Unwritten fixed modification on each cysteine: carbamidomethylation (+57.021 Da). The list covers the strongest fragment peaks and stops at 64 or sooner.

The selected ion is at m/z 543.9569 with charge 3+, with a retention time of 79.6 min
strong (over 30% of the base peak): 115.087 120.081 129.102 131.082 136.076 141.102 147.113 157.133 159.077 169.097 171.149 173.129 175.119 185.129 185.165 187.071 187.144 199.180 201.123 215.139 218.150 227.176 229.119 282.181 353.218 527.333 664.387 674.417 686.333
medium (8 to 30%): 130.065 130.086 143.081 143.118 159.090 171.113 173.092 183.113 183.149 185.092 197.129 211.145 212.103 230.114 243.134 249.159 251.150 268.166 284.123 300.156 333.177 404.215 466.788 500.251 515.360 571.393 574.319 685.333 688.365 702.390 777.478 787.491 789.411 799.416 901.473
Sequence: IDPALAM[Oxidation]LTNGLADAK
Confidence: confident, 99%
Also possible: none
PTMs: oxidation on M7
Molecular formula: C70H120N18O24S
Calculated monoisotopic mass: 1628.8444 Da
Explained intensity: 19%
Protein match: STI1 domain-containing protein (PANT1444_LOCUS3404, A0A7S0E4X2)
Location: 98-113
Residues whose order the peaks leave open: I1-D2, P3-L8, G11-L12
Interpreted peaks: y1-H2O 129.102; y1 147.113; a2 201.123; y2 218.150; b2 229.119; y7 688.365; y1-NH3 130.086; y6 574.319; y8 789.411; y3 333.177; y4 404.215

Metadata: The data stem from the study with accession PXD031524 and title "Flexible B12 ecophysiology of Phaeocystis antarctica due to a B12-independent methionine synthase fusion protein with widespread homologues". The specimen is from Phaeocystis antarctica. The proteins had been digested by trypsin. These spectra were measured on Q Exactive.